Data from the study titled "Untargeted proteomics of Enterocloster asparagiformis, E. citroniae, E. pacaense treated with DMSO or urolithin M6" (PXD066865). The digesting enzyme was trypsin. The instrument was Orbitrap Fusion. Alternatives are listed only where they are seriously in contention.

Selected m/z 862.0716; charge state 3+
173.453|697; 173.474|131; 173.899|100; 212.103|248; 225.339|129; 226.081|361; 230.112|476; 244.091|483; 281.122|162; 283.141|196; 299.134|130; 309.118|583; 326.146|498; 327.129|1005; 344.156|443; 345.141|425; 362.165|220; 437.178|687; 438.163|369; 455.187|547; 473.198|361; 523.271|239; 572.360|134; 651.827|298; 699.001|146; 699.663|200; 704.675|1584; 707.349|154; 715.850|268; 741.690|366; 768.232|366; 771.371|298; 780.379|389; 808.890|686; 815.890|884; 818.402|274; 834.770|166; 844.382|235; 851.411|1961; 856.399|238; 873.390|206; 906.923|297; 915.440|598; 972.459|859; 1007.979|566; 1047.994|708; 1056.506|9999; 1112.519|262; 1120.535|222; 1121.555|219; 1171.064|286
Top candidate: ENTQPANQAAEQGAEARPAEGTSTR (firm)
PTMs: none
Elemental formula: C102H166N36O43
Mass error: +0.8 ppm
From protein: Ribonuclease J (rnj, C0CX20)
Protein positions: 19-43
Order not shown by the fragments: E1-N2, G13-E15, A16-R17, P18-R25
Fragment ions:
173.453|697 = ?; 173.474|131 = ?; 173.899|100 = ?; 212.103|248 = internal TQ-H2O; 225.339|129 = ?; 226.081|361 = b2-H2O; 230.112|476 = internal TQ; 244.091|483 = b2; 281.122|162 = ?; 283.141|196 = internal PAN; 299.134|130 = ?; 309.118|583 = ?; 326.146|498 = internal NTQ-H2O; 327.129|1005 = b3-H2O; 344.156|443 = internal NTQ; 345.141|425 = b3; 362.165|220 = ?; 437.178|687 = ?; 438.163|369 = ?; 455.187|547 = b4-H2O; 473.198|361 = b4; 523.271|239 = y10 2+; 572.360|134 = ?; 651.827|298 = y13 2+; 699.001|146 = ?; 699.663|200 = ?; 704.675|1584 = ?; 707.349|154 = y14-NH3 2+; 715.850|268 = y14 2+; 741.690|366 = ?; 768.232|366 = ?; 771.371|298 = y15-H2O 2+; 780.379|389 = y15 2+; 808.890|686 = ?; 815.890|884 = y16 2+; 818.402|274 = y8; 834.770|166 = ?; 844.382|235 = ?; 851.411|1961 = y17 2+; 856.399|238 = p-NH3 3+; 873.390|206 = ?; 906.923|297 = y18-NH3 2+; 915.440|598 = y18 2+; 972.459|859 = y19 2+; 1007.979|566 = y20 2+; 1047.994|708 = y21-NH3 2+; 1056.506|9999 = y21 2+; 1112.519|262 = ?; 1120.535|222 = y22 2+; 1121.555|219 = ?; 1171.064|286 = y23 2+